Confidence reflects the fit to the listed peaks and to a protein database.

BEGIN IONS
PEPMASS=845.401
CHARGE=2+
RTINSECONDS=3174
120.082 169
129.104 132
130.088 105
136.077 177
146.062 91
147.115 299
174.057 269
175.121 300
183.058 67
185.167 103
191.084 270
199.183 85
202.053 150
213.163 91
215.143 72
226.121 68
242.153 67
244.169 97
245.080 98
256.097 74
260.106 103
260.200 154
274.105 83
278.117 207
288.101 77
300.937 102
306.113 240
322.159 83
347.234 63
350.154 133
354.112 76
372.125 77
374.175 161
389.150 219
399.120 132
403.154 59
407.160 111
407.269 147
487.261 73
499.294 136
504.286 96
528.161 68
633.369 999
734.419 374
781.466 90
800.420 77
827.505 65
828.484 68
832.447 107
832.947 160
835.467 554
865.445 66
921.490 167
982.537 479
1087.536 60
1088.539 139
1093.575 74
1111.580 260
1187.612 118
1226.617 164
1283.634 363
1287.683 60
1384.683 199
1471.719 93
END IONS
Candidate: W[+31.9898]STGDEFTTPEFIK, 90%
Modified residues: dioxidation on W1; Theoretical neutral mass: 1688.7570 Da; Intensity explained: 62%
Ion assignments: y_1 147.115; y_2 260.200; y_3 407.269; y_5 633.369; y_6 734.419; y_7 835.467; y_8 982.537; y_9 1111.580; y_10 1226.617; y_11 1283.634; y_12 1384.683; y_13 1471.719; b_2 306.113; b_3 407.160; y_1-H2O 129.104; y_1-NH3 130.088; y_9-H2O 1093.575; b_2-H2O 288.101; b_3-H2O 389.150; a_1 191.084; a_2 278.117; int DE 245.080; int TGD-H2O 256.097; int TGD 274.105; int PEF 374.175; int TGDE 403.154; int PEFI 487.261; immonium F 120.082

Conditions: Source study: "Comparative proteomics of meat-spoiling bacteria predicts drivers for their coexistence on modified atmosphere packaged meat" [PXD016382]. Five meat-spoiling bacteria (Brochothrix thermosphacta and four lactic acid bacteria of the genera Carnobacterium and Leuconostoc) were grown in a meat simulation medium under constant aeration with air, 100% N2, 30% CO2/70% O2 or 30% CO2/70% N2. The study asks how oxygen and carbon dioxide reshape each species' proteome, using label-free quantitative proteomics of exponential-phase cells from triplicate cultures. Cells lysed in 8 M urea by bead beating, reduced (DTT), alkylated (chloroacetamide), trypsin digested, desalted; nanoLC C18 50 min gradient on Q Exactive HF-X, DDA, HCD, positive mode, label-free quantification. Proteolytic enzyme: trypsin. MS instrument: Q Exactive HF-X | fragmentation: HCD.